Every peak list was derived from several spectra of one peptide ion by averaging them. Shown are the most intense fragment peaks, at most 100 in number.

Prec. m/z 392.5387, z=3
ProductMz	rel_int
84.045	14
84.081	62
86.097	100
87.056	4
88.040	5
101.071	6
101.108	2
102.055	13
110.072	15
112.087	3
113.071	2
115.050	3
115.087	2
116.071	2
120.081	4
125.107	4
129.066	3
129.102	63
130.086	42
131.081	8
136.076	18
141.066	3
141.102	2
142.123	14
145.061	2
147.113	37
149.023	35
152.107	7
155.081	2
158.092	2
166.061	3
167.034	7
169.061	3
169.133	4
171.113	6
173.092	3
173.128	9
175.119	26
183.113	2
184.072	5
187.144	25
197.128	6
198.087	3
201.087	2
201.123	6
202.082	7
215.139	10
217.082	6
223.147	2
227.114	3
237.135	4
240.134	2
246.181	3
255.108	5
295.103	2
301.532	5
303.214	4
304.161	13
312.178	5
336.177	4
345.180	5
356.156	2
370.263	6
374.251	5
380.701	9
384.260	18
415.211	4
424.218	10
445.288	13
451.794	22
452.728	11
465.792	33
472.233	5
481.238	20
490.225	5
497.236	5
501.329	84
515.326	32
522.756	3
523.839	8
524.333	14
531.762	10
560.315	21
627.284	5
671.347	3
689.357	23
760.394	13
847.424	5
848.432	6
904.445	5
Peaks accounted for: 84.045 (E-H2O immonium); 84.081 (K-NH3 immonium); 86.097 (L/I immonium); 88.040 (D immonium); 101.108 (K immonium); 102.055 (E immonium); 112.087 (R-NH3 immonium); 158.092 (y1-NH3); 175.119 (y1); 184.072 (GGS-H2O internal); 187.144 (a2); 197.128 (b2-H2O); 202.082 (GGS internal); 215.139 (b2); 223.147 (y4++); 303.214 (y2); 336.177 (y6-H2O++); 345.180 (y6++); 374.251 (y3); 380.701 (y7++); 415.211 (y8-H2O++); 424.218 (y8++); 445.288 (y4); 452.728 (y9++); 472.233 (y10-H2O++); 481.238 (y10++); 522.756 (y11-H2O++); 531.762 (y11++); 560.315 (y5); 671.347 (y6-H2O); 689.357 (y6); 760.394 (y7); 847.424 (y8); 904.445 (y9)
Potential peptides: {"LTGGSAEDAAKR": "confident, 99%"}
Modifications: none | Theoretical neutral mass: 1174.5942 Da | From protein: 2-dehydro-3-deoxygluconokinase (kdgK, P37647) | Order not fixed by the main ion series: none

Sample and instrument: Source organism: Escherichia coli. Method used for fragmentation: HCD.